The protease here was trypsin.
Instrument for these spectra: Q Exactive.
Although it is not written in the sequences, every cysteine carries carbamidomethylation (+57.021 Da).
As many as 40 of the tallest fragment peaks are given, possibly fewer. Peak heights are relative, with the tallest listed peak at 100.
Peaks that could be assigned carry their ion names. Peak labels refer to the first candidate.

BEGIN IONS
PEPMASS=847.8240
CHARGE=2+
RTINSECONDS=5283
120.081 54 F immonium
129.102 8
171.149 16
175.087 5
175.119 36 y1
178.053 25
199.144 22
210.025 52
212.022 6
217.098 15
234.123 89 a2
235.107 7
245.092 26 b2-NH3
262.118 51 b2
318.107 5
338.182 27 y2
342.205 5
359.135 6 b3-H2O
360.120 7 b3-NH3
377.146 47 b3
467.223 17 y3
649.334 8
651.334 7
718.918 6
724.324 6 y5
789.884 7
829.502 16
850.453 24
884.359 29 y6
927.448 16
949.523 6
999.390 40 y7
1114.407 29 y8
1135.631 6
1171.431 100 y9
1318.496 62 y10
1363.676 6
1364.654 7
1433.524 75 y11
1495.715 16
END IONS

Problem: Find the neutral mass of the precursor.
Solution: 1693.633 Da, obtained as 2 × (m/z − 1.00728).

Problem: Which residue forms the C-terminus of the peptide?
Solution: Arginine, written R.

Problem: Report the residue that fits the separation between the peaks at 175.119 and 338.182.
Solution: The step is 163.063; tyrosine (Y) has residue mass 163.063 and matches it.

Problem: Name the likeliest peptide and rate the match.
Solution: NFDFGDDCQEEYR 99%

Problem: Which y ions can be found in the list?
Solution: y1, y2, y3, y5, y6, y7, y8, y9, y10 and y11.

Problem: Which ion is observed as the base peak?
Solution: Peak m/z 1171.431 -> y9: the last 9 residues (GDDCQEEYR), charge 1+.

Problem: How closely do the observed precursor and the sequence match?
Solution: The error is +1.2 ppm, given a calculated m/z of 847.8230.

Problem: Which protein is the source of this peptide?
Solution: Transmembrane protein (PA2761, Q9I082), residues 109 to 121.